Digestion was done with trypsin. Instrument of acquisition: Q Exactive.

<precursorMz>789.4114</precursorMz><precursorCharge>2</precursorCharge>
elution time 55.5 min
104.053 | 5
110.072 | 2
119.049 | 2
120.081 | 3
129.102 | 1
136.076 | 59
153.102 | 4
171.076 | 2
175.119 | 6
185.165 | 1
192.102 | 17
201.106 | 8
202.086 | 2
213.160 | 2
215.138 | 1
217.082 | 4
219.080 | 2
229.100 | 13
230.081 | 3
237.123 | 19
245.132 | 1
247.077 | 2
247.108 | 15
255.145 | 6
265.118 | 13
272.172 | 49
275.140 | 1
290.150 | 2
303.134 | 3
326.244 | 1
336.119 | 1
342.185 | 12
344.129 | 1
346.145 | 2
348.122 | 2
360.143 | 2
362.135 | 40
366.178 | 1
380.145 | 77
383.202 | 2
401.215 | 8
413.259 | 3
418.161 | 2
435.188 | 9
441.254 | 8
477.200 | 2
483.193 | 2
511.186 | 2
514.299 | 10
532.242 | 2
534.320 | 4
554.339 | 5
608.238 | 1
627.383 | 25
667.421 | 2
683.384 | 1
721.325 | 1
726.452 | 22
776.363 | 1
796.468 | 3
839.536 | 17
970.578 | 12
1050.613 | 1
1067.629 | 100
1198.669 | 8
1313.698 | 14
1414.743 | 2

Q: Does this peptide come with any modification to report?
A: No modification to report.

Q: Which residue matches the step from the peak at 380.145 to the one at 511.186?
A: Here the gap is 131.041, a match for methionine (M) with its residue mass of 131.040.

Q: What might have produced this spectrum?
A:
- YTDMPMLVLLEPR	confident

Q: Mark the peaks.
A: 1067.629 (y9), 380.145 (b3), 136.076 (immonium Y), 272.172 (y2), 362.135 (b3-18), 627.383 (y5), 726.452 (y6), 237.123 (a2), 839.536 (y7), 247.108 (b2-18), 1313.698 (y11), 265.118 (b2), 229.100 (internal MP), 342.185 (internal PML), 970.578 (y8), 514.299 (y4), 441.254 (internal PMLV), 201.106 (internal MP-28), 401.215 (y3), 1198.669 (y10), 255.145 (y2-17), 175.119 (y1), 554.339 (internal PMLVL), 104.053 (immonium M), 534.320 (y9^2+), 217.082 (internal TD), 1414.743 (y12), 667.421 (internal PMLVLL), 348.122 (internal TDM), 483.193 (a4), 219.080 (internal DM-28), 511.186 (b4), 360.143 (internal MPM), 213.160 (internal LV), 247.077 (internal DM), 383.202 (y3-18), 608.238 (b5), 326.244 (internal LVL), 185.165 (internal LV-28), 344.129 (internal DMP), 245.132 (internal ML)

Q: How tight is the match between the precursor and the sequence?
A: The m/z calculates to 789.4069, so the error is +5.7 ppm.

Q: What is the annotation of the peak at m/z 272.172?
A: The m/z 272.172 peak is y2, meaning the last 2 residues (PR), charge 1+.

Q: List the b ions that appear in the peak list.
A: b2, b3, b4 and b5.

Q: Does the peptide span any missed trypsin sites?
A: None were missed.